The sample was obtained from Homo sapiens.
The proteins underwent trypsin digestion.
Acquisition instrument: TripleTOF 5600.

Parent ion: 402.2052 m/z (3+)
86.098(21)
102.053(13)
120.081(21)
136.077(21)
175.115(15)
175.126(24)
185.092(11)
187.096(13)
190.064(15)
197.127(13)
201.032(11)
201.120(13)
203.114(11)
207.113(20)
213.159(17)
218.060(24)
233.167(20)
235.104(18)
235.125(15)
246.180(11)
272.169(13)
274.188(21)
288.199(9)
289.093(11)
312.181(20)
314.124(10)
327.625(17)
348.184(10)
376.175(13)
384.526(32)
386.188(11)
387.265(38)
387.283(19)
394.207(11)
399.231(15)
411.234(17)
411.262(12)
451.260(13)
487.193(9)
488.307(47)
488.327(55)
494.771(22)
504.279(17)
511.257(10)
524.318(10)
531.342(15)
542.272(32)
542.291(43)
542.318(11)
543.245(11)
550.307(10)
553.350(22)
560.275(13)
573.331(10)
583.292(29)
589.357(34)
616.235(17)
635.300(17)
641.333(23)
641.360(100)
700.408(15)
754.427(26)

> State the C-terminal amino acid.
Arginine, written R.

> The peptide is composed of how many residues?
Length: 10 residues.

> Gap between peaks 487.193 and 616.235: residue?
The distance between the peaks is 129.042, which fits the residue mass of glutamate (E), 129.043.

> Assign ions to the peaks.
y2 at 274.188, y3 at 387.265, y4 at 488.327, y5 at 589.357, b4 at 487.193, b5 at 616.235, y6-H2O at 700.408, L/I immonium at 86.098

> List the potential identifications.
  WDGQETTLVR - 0.90

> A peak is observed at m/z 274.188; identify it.
m/z 274.188, ion y2, the last 2 residues (VR), charge 1+.

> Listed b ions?
b4 and b5.

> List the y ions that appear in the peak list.
y2, y3, y4 and y5.